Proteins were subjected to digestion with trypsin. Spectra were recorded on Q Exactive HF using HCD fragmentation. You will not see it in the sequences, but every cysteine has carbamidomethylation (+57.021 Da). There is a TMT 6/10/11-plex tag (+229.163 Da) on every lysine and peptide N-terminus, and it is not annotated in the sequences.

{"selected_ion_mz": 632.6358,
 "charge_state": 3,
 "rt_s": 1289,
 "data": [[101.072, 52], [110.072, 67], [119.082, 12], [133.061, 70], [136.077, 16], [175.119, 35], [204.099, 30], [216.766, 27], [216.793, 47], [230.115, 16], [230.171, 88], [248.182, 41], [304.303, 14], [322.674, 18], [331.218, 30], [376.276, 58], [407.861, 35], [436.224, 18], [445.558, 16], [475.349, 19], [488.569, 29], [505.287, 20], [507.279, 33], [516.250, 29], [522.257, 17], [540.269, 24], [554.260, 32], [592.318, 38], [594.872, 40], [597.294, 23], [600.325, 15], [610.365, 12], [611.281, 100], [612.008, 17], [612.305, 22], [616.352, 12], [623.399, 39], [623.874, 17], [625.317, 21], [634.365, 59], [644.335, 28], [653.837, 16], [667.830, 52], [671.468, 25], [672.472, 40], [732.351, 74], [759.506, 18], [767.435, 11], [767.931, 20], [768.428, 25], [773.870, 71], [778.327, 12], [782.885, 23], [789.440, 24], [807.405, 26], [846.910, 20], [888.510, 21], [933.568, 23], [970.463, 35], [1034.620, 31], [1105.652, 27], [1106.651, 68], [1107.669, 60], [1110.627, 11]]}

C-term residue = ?
Glycine, written G.

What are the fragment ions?
133.061 y2 | 204.099 y3 | 507.279 b3 | 644.335 b4 | 322.674 b4++ | 807.405 b5 | 970.463 b6 | 554.260 b7++ | 611.281 b8++ | 667.830 b9++ | 732.351 b10++ | 782.885 b11++ | 846.910 b12++ | 773.870 b11-H2O++ | 101.072 Q immonium | 110.072 H immonium | 136.077 Y immonium | 230.171 whole tag

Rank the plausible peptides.
GGYHYYHNLETQAGG 0.99

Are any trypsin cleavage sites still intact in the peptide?
It has none.

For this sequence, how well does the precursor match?
Computed m/z 632.6340, giving +2.9 ppm error.

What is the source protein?
IQ motif containing GTPase activating protein 1 (Iqgap1, A0A8I6AJK7), residues 811 to 825.